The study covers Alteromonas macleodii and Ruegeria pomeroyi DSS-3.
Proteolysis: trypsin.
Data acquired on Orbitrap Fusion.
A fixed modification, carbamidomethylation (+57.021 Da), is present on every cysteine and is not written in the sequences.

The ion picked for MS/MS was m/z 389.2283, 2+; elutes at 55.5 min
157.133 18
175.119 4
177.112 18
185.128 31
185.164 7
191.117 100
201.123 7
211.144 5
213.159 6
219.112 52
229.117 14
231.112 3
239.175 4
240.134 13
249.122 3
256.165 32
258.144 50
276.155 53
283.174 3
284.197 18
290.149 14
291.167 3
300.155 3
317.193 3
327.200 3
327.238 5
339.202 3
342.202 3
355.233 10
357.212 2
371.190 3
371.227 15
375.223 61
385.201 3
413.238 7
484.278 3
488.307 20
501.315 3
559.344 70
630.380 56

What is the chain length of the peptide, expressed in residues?
Its length is 7 residues.

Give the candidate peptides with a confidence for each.
FAAIVEK [firm, 99%]

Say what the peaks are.
a(2) 191.12, y(5) 559.34, y(3) 375.22, y(6) 630.38, y(2) 276.16, b(2) 219.11, y(2)-H2O 258.14, internal AAI 256.17, internal AI 185.13, y(4) 488.31, internal AIV 284.20, internal AI-CO 157.13, internal VE 229.12, b(3) 290.15, internal AAIV 355.23, internal VE-CO 201.12, internal AIVE 413.24, internal IV-CO 185.16, internal IV 213.16, internal IVE 342.20, y(3)-H2O 357.21

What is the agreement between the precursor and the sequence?
The calculated value is m/z 389.2289, and the resulting error is -1.5 ppm.

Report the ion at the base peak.
mz=191.117; ion=a(2); description=the first 2 residues (FA), charge 1+, minus CO

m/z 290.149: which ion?
m/z: 290.149 | Ion: b(3) | Description: the first 3 residues (FAA), charge 1+